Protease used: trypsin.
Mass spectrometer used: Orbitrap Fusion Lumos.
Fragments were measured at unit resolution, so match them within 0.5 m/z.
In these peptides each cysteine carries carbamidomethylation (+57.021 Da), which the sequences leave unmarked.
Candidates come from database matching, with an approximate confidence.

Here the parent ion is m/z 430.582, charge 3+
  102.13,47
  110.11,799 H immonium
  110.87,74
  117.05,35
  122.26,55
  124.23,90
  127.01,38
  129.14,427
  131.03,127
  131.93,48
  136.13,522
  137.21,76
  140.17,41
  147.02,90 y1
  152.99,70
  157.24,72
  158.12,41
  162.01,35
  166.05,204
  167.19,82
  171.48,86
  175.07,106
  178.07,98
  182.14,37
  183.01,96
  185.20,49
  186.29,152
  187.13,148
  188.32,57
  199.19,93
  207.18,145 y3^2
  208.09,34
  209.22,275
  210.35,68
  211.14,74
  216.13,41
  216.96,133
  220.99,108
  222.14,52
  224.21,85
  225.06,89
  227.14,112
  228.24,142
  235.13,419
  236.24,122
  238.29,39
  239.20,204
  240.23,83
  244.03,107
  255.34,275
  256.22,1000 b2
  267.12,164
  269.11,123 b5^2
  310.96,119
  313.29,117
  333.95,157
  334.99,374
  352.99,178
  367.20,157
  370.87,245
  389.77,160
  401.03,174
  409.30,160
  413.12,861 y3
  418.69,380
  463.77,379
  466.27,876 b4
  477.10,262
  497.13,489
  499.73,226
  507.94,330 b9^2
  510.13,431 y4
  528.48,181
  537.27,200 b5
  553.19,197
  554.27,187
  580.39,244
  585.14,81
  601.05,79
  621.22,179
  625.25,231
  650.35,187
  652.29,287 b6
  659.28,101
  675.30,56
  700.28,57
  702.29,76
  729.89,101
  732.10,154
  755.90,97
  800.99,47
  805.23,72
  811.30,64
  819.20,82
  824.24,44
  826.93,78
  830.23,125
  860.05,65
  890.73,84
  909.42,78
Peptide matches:
* RVPLADKPHEK (0.99)
PTMs: none
Calculated monoisotopic mass: 1288.7252 Da
Matched intensity: 30%
Cleavages seen: 8 of 10
Residues the ladder does not order: R1-V2, P3-L4